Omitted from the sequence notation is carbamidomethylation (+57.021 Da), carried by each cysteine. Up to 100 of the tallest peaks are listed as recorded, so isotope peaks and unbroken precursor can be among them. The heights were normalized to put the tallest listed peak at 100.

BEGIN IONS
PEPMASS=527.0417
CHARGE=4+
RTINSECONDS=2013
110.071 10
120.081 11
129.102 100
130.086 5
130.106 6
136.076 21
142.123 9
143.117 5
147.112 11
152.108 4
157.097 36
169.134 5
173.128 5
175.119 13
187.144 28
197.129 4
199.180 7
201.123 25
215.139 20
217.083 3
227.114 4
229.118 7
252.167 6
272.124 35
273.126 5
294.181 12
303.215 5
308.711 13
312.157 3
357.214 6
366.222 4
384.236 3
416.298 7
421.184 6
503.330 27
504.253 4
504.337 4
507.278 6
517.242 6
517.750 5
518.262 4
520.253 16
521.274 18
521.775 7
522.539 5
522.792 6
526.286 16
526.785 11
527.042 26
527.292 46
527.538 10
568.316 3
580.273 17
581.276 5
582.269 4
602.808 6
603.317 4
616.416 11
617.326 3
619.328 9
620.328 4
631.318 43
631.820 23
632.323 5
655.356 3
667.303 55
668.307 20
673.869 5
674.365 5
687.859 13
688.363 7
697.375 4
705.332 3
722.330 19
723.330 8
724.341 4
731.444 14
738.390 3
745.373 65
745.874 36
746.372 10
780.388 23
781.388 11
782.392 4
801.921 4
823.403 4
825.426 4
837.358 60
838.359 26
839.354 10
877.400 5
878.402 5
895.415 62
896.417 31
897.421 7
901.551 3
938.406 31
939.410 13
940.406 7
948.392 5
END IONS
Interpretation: SRPSSRPSSVYGLDLSIKR
Confidence in the match: 99%
Modified residues: none
Formula: C90H153N29O29
Theoretical neutral mass: 2104.1389 Da
Explained intensity: 34%
Bond coverage: 9 of 18
Observed mass: 2104.138 Da
Labelled peaks: y1 at 175.12 | y2 at 303.22 | y2^2 at 152.11 | y3 at 416.30 | y4 at 503.33 | y4^2 at 252.17 | y5 at 616.42 | y5^2 at 308.71 | y6 at 731.44 | y6^2 at 366.22 | y8 at 901.55 | b10^2 at 521.27 | b11^2 at 602.81 | b12^2 at 631.32 | b13^2 at 687.86 | b14^2 at 745.37 | b15^2 at 801.92 | y6-H2O^2 at 357.21 | b2-NH3 at 227.11 | precursor-H2O^4 at 522.54 | precursor-NH3^4 at 522.79 | precursor^4 at 527.04 | imm Y at 136.08 | y4 iso1 at 504.34 | b10^2 iso1 at 521.78 | precursor^4 iso1 at 527.29 | precursor^4 iso2 at 527.54 | b12^2 iso1 at 631.82 | b12^2 iso2 at 632.32 | b13^2 iso1 at 688.36 | b14^2 iso1 at 745.87 | b14^2 iso2 at 746.37
Further peaks fit a co-eluting peptide: GVDLSGNDFK/2 at m/z 526.25, with y1 at 147.11 | b2 at 157.10 | b3 at 272.12 | y2 at 294.18 | y5 at 580.27 | y6 at 667.30 | y7 at 780.39 | y8 at 895.42

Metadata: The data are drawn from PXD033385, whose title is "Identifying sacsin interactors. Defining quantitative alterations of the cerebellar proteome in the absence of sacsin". Species in the dataset: Homo sapiens and Mus musculus. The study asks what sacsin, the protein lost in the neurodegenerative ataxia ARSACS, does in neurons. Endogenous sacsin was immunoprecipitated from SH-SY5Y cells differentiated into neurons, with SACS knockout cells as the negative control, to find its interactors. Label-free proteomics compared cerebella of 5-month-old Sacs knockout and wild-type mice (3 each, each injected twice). Sample conditions: strain: C57BL/6; material: cerebellum; genotype: Sacs knockout; extract: whole tissue lysate (8 M urea); method: Orbitrap Exploris 480. Digestion enzyme: trypsin. Fragmentation used: HCD.